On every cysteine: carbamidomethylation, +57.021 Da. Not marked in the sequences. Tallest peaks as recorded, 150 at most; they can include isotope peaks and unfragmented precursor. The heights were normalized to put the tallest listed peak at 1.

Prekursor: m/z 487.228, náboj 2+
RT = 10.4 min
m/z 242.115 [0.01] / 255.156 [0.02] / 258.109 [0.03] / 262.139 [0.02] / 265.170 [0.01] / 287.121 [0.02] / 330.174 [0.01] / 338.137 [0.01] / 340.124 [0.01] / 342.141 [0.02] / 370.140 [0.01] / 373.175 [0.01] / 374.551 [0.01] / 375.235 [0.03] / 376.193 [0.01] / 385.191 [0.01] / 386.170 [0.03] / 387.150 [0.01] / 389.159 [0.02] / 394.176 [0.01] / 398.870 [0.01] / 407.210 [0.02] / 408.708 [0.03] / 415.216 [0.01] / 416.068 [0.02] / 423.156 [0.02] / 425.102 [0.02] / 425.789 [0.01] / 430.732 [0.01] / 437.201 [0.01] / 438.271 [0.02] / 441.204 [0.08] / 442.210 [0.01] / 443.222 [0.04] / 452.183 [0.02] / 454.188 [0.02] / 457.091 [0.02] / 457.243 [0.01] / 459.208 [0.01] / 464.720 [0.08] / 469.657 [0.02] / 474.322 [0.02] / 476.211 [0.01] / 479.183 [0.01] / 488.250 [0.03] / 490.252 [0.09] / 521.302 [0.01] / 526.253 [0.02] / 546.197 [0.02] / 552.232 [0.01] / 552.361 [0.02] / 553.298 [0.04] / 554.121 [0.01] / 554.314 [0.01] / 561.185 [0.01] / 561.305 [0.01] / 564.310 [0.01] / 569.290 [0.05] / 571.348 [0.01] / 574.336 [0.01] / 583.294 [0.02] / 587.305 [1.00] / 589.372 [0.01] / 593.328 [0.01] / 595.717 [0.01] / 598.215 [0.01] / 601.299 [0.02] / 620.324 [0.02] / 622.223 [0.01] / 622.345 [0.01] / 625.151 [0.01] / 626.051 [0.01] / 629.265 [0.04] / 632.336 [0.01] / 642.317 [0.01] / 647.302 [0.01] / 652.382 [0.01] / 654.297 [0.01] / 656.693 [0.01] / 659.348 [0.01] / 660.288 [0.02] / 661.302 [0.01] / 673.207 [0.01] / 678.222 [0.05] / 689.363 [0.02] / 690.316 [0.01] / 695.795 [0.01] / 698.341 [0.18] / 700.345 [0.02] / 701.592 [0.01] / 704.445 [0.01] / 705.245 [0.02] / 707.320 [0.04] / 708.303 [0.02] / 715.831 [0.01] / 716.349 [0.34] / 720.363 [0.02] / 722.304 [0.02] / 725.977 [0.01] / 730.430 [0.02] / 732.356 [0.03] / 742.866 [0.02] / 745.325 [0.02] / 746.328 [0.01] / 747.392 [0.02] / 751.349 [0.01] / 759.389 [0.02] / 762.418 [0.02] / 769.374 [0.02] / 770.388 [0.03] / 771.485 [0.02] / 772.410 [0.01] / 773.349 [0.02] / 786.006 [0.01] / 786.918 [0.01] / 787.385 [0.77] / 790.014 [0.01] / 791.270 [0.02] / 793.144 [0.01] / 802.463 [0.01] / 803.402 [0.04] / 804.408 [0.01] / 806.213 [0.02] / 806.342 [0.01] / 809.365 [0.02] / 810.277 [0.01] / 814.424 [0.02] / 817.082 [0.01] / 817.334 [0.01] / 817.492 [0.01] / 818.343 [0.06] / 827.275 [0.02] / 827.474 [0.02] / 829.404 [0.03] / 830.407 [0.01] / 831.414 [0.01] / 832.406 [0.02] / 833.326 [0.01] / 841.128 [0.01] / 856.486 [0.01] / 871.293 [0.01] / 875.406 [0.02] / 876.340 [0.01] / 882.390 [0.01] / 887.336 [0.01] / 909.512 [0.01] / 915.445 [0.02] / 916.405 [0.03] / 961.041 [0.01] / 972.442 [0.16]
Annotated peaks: y_2 262.139 | y_4 490.252 | y_5 587.305 | y_6 716.349 | y_7 787.385 | b_3 258.109 | b_4 387.150 | y_5-H2O 569.290 | y_6-H2O 698.341 | y_7-H2O 769.374 | y_7-H2O^2 385.191
Candidate: DAAEPDLDK
Assignment confidence: 0.99
Mods: none
Chemical formula: C40H64N10O18
Calculated mass: 972.4400 Da
Share of listed intensity explained: 52%
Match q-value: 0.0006
From protein: Secreted protein (AM587_10004158, W2K8J4)
Taxon: Phytophthora nicotianae
Precursor neutral mass: 972.441 Da
Residues the ladder does not order: D1-A2, D6-L7, D8-K9

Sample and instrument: Sampled organism(s): Phytophthora nicotianae. Sample details: material: zoospore flagella membrane fraction; time: zoospore stage; medium: V8 liquid medium, then 2% water agar for 7 days, zoospores released in water; extract: membrane-enriched (Mem-PER), SDS-PAGE gel band in-gel tryptic digest. Proteolytic enzyme: trypsin. Instrument for these spectra: timsTOF Pro.